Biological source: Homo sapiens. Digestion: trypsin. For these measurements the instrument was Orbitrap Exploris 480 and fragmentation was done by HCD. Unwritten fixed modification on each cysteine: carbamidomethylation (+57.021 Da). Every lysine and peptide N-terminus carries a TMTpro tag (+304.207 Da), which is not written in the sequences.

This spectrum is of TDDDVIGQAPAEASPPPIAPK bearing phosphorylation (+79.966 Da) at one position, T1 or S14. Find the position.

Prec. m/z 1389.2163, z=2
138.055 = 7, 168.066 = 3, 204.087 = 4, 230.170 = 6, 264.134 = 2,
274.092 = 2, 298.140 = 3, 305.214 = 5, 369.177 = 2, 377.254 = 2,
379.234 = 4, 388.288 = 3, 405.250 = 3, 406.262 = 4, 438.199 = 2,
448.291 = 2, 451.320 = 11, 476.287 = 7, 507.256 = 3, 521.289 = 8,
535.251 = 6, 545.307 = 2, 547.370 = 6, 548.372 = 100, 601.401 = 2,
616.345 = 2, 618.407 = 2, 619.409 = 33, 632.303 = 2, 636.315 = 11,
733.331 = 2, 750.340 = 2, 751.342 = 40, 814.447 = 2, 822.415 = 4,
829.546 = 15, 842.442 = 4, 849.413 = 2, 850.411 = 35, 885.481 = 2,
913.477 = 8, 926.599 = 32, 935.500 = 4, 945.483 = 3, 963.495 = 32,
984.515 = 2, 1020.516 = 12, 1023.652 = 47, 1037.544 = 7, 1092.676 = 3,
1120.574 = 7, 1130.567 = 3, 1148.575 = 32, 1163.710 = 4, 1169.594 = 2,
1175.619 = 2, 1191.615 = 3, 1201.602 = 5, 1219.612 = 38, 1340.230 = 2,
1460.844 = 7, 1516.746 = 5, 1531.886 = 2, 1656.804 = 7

Putting the modification on S14 matches b4 at 751.342, b5 at 850.411 and b9 at 1219.612; putting it on T1 does not. Site assignment: S14 (TDDDVIGQAPAEAS[Phospho]PPPIAPK).

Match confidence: 0.99
Fragment assignments: 451.320 is y1; 548.372 is y2; 619.409 is y3; 829.546 is y5; 926.599 is y6; 1023.652 is y7; 406.262 is b1; 521.289 is b2; 636.315 is b3; 751.342 is b4; 850.411 is b5; 963.495 is b6; 1020.516 is b7; 1148.575 is b8; 1219.612 is b9; 1516.746 is b12; 601.401 is y3-H2O; 1092.676 is y8-H3PO4; 1163.710 is y9-H3PO4; 1460.844 is y12-H3PO4; 1531.886 is y13-H3PO4; 733.331 is b4-H2O; 945.483 is b6-H2O; 1130.567 is b8-H2O; 1201.602 is b9-H2O; 1656.804 is b14-H3PO4; 822.415 is a5; 935.500 is a6; 1120.574 is a8; 1191.615 is a9; 1340.230 is precursor-H3PO4++; 298.140 is internal PAE; 369.177 is internal APAE; 379.234 is internal PPIA; 405.250 is internal PPPI; 476.287 is internal PPPIA; 305.214 is tag ion